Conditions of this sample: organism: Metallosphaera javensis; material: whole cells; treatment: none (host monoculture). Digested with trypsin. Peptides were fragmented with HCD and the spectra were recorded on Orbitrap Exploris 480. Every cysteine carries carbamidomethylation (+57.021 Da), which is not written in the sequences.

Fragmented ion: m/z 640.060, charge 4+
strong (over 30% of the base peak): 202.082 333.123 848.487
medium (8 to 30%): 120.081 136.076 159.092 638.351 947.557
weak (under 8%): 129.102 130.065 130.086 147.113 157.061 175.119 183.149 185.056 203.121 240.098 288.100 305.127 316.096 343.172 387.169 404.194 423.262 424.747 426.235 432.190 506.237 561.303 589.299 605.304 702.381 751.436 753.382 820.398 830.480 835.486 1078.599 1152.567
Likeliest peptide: RADYVTNWWNVVNWDYAEKK
Estimated probability: 0.90
Chemical formula: C119H165N31O33
Calculated monoisotopic mass: 2556.2186 Da
Bond coverage: 8 of 19
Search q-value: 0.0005
Measured neutral mass: 2556.211 Da
Residues whose order the peaks leave open: R1-D3, T6-N7, W8-V11, V12-W14, Y16-K19
Identified fragments: imm. W 159.09, imm. Y 136.08, y5 638.35, y1 147.11, y1-H2O 129.10, b4 506.24, y6 753.38, b7 820.40, b5 605.30, b3 343.17, y1-NH3 130.09, y9 1152.57